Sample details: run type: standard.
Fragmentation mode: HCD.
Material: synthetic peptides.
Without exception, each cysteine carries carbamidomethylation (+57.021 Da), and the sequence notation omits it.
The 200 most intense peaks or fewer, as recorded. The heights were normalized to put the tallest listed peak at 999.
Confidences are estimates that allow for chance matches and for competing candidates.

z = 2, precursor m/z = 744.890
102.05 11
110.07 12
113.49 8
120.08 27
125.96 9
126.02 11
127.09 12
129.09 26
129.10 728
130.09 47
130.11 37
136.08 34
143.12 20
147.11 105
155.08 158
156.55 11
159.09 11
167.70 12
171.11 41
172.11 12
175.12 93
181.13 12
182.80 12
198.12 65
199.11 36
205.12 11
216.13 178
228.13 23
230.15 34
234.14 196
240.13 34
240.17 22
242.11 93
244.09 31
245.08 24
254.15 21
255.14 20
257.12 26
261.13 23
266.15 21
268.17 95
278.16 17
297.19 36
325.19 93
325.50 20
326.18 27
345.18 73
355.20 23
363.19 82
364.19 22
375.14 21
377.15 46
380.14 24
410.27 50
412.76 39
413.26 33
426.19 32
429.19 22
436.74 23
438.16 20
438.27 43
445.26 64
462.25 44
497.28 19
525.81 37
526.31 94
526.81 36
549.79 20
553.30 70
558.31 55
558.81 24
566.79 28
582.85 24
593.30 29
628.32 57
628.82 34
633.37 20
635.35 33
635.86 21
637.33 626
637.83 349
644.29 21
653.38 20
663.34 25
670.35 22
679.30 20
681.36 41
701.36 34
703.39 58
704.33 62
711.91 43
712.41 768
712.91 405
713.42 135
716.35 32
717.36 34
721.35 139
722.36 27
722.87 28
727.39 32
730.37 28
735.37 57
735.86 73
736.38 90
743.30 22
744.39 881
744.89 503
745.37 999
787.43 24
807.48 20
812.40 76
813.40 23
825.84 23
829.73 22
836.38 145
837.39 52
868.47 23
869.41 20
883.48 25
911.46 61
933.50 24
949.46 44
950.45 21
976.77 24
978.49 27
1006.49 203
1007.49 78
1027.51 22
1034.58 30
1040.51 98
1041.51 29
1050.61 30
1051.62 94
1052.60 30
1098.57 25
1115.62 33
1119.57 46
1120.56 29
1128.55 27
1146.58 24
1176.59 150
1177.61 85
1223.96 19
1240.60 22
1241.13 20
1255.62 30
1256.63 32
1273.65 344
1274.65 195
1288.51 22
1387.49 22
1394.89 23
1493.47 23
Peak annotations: y1 (147.11); y2 (234.14); y3 (363.19); y4 (462.25); y5 (593.30); y6 (721.35); y7 (836.38); y8 (949.46); y9 (1006.49); y10 (1119.57); y11 (1176.59); y12 (1273.65); y12++ (637.33); b2 (216.13); b12++ (628.32); y1-H2O (129.10); y1-NH3 (130.09); y3-H2O (345.18); y6-NH3 (704.33); y12-NH3 (1256.63); b2-H2O (198.12); b2-NH3 (199.11); p-NH3++ (736.38); p++ (744.89); int(GLG) (228.13); int(PGL) (268.17); int(PGLG) (325.19); int(DQM) (375.14); int(PGLGI) (438.27); int(PGLGID) (553.30); imm(E) (102.05); y1-H2O isotope (130.11); y3 isotope (364.19); b12++ isotope (628.82); y12++ isotope (637.83); y6 isotope (722.36); y9 isotope (1007.49); y12 isotope (1274.65)
Match: SKPGLGIDQMVESK
Est. probability: 99%
Close rivals: none found
Modifications: none
Chemical formula: C63H109N17O22S
Monoisotopic mass: 1487.7654 Da